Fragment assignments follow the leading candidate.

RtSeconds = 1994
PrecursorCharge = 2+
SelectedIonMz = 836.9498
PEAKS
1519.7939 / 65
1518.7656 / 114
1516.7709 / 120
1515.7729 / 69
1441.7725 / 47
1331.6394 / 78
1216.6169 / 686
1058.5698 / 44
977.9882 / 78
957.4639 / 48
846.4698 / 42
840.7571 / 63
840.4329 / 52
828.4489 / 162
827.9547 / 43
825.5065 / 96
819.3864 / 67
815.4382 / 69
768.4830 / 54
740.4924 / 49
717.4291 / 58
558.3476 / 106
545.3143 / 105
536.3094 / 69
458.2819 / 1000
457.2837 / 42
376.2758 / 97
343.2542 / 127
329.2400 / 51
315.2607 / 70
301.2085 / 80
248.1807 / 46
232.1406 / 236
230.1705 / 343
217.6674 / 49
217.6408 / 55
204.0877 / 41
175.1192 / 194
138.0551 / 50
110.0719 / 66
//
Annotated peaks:
230.1705 cleaved tag
232.1406 y2+
175.1192 y1+
828.4489 p-NH3++
545.3143 y5+
301.2085 b1+
1441.7725 b11+
827.9547 p-H2O++
Rank 1: [TMT6plex]-AIQC[Carbamidomethyl]VNNVVVDGR (good, 90%)
Modified residues: a TMT 6/10/11-plex tag on the N-terminus and carbamidomethylation on C4
Calculated monoisotopic mass: 1671.8929 Da
Bonds covered: 4 of 12
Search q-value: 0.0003
Organism: Rattus norvegicus
Residues the ladder does not order: I2-V8, V9-D11

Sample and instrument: Taxon: Rattus norvegicus. Sample conditions: material: adenohypophysis; multiplexed conditions: negative control and GnRH (gonadorelin) treated. The sample was digested using trypsin. Mass spectrometer Q Exactive HF, fragmentation HCD.